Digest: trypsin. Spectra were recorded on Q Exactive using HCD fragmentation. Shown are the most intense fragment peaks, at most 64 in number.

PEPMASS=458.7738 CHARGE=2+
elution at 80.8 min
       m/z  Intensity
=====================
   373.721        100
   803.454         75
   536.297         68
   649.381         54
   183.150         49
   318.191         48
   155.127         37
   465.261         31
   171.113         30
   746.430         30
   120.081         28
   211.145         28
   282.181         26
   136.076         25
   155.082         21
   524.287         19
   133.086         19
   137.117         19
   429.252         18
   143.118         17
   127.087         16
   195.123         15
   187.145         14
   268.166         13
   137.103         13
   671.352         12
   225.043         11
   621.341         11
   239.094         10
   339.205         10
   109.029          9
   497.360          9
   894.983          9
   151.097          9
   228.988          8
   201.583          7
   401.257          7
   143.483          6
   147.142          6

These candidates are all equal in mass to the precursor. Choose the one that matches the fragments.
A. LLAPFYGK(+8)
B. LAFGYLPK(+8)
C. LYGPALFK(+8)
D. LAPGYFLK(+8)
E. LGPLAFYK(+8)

LGPLAFYK(+8) (E). Matching b and y ions: 2 for A, 2 for B, 2 for C, 5 for D and 10 for E.

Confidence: 99%
Identified fragments:
373.721	y6++
803.454	y7
536.297	y4
649.381	y5
183.150	internal-PL-CO
318.191	y2
155.127	y1
465.261	y3
171.113	b2
746.430	y6
120.081	immonium F
211.145	internal-PL
282.181	internal-PLA
136.076	immonium Y
155.082	internal-GP
137.117	y1-H2O
429.252	internal-PLAF
143.118	a2
127.087	internal-GP-CO
268.166	b3
339.205	internal-GPLA